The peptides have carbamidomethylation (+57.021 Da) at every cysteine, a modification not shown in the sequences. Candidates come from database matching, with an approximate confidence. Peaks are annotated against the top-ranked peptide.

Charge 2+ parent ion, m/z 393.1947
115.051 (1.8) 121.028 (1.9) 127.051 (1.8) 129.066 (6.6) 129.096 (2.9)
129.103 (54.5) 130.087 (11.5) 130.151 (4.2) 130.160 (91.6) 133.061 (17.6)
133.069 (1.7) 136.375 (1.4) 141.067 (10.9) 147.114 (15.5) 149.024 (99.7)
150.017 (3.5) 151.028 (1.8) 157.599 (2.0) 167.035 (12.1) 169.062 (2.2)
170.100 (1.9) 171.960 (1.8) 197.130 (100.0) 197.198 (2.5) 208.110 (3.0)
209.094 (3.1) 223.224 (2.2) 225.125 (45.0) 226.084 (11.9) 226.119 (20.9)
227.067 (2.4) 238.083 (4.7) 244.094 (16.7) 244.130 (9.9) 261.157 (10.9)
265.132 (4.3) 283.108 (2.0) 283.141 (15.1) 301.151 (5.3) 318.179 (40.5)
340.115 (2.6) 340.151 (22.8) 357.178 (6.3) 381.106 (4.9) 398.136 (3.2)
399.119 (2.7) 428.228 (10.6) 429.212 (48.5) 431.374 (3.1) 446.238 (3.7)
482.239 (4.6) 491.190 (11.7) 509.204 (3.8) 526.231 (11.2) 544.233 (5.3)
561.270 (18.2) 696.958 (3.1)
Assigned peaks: 147.11 y1 +K | 261.16 y2 +N | 318.18 y3 +G | 446.24 y4 +Q | 561.27 y5 +D | 225.13 b2 +[Gln->pyro-Glu]-QL | 340.15 b3 +D | 129.10 y1-H2O | 130.09 y1-NH3 | 244.13 y2-NH3 | 301.15 y3-NH3 | 428.23 y4-H2O | 429.21 y4-NH3 | 197.13 a2 | 244.09 internal DQ | 357.18 internal LDQ
Ranking:
  [Gln->pyro-Glu]-QLDQGNK (prob. 0.99)
PTMs: cyclisation to pyroglutamate on the N-terminus; Formula: C32H52N10O13; Explained intensity: 51%; Backbone bonds with an ion: 5 of 6; Protein: Spartin (SPART, Q8N0X7); Taxon: Homo sapiens; Observed mass: 784.375 Da; Residues the ladder does not order: Q1-L2

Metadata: The sample comes from Homo sapiens. Proteins were digested with trypsin. The data were collected using HCD fragmentation.